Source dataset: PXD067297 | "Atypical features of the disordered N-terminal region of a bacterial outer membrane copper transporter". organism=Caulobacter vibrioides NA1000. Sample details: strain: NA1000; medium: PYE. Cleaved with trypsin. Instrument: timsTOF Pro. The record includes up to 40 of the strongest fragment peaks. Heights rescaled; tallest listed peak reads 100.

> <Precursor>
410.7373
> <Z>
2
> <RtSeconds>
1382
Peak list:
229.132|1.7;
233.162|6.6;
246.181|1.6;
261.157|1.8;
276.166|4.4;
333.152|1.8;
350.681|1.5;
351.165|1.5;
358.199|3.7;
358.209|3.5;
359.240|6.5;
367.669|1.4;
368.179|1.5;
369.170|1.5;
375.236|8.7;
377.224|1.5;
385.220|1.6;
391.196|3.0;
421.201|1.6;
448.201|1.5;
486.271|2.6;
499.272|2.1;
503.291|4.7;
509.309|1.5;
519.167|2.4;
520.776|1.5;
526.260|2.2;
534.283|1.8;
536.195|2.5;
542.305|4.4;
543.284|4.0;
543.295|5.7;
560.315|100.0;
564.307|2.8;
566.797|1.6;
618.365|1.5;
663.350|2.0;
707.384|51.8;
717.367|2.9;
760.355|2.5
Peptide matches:
* LFGQVTR (99%)
Mods: none
Chemical formula: C37H61N11O10
Calculated monoisotopic mass: 819.4603 Da
Error: -0.3 ppm
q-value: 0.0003
Taxon: Caulobacter vibrioides
Neutral mass: 819.460 Da
Identified fragments:
a2 233.162
b2 261.157
y2 276.166
y3-NH3 358.209
y3 375.236
y4-NH3 486.271
y4 503.291
y5-H2O 542.305
y5-NH3 543.284
y5 560.315
y6 707.384